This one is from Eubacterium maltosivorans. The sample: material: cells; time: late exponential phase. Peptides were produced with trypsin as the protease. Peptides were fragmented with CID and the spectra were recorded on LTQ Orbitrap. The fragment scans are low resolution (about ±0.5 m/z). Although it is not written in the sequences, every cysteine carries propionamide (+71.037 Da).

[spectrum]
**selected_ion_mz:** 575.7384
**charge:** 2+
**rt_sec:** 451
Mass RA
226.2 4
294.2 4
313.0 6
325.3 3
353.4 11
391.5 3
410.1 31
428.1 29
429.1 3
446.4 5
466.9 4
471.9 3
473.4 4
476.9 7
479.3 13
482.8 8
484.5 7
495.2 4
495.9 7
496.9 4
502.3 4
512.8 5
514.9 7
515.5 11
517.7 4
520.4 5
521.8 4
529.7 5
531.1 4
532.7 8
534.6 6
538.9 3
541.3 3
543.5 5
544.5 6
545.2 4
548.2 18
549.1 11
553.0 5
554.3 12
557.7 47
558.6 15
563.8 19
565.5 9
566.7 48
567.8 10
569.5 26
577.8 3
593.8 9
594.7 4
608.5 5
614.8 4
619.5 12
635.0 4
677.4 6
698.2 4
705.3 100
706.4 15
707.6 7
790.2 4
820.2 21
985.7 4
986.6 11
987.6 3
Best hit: EGGSDPEM(+15.99)NAK
Probability correct: 99%
PTMs: oxidation on M8
Formula: C44H71N13O21S
Precursor error: +1.2 ppm
Explained intensity: 37%
Cleavages seen: 3 of 10
Organism: Eubacterium maltosivorans
Residues whose order the peaks leave open: E1-S4, P6-E7, M8-K11
Fragment matches: [(705.3, "y6+"), (566.7, "p-H2O++"), (428.1, "b5-H2O+"), (820.2, "y7+"), (706.4, "y6+ isotope"), (479.3, "y4+"), (353.4, "y6++"), (313.0, "b4-H2O+"), (226.2, "b3-H2O+"), (429.1, "b5-H2O+ isotope")]